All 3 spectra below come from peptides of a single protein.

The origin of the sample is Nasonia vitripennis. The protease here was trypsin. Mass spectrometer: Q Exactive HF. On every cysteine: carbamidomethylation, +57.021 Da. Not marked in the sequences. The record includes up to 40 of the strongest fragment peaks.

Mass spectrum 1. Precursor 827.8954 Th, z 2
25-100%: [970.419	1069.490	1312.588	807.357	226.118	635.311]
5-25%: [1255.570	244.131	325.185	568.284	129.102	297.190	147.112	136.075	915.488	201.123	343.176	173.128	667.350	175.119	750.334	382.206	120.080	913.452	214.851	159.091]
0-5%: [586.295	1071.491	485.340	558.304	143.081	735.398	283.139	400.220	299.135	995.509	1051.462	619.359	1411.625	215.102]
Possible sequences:
#1 AATVGWVYGDSTSGQR | high, 99%
Fragment assignments: y1 = 175.119; y6 = 635.311; y7 = 750.334; y8 = 807.357; y9 = 970.419; y10 = 1069.490; y11 = 1255.570; y12 = 1312.588; b2 = 143.081; b3 = 244.131; b5 = 400.220; b6 = 586.295; y3-NH3 = 343.176; y10-H2O = 1051.462; b3-H2O = 226.118; b4-H2O = 325.185; b5-H2O = 382.206; b6-H2O = 568.284; b7-H2O = 667.350; a6 = 558.304; internal TV-CO = 173.128; internal TV = 201.123; imm(Y) = 136.075; imm(W) = 159.091

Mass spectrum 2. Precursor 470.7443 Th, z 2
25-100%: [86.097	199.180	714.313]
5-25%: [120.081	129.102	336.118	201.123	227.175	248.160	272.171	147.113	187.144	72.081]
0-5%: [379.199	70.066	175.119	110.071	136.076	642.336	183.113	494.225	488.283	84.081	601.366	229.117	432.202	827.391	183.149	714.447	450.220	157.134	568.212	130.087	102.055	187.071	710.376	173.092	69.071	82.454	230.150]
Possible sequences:
#1 LIGYDMTK | high, 99%
Fragment assignments: y1 = 147.113; y2 = 248.160; y3 = 379.199; y4 = 494.225; y6 = 714.313; y7 = 827.391; b2 = 227.175; y1-H2O = 129.102; y1-NH3 = 130.087; y2-H2O = 230.150; a2 = 199.180; internal GYD = 336.118; imm(K-NH3) = 84.081; imm(L/I) = 86.097; imm(Y) = 136.076

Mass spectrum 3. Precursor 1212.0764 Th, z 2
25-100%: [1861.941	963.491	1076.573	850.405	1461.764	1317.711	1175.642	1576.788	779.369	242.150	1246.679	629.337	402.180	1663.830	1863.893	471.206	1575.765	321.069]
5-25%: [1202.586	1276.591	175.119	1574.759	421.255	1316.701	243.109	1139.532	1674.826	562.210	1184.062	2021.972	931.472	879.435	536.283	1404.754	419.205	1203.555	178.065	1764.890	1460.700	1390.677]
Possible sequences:
#1 LQCCPTSDGSAAVILANEDFVR | high, 99%
Fragment assignments: y1 = 175.119; y3 = 421.255; y4 = 536.283; y6 = 779.369; y7 = 850.405; y8 = 963.491; y9 = 1076.573; y10 = 1175.642; y11 = 1246.679; y12 = 1317.711; y13 = 1404.754; y14 = 1461.764; y15 = 1576.788; y16 = 1663.830; y17 = 1764.890; y18 = 1861.941; y18 2+ = 931.472; y19 = 2021.972; b2 = 242.150; b3 = 402.180; b4 = 562.210; precursor-NH3 2+ = 1203.555; internal CC = 321.069

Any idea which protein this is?
Sterol carrier protein 2 (A0A7M7G887).

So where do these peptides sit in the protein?
AATVGWVYGDSTSGQR (52-67), LQCCPTSDGSAAVILANEDFVR (214-235), LIGYDMTK (267-274).

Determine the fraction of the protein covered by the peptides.
The peptides cover 46 of the 548 residues, i.e. 8%.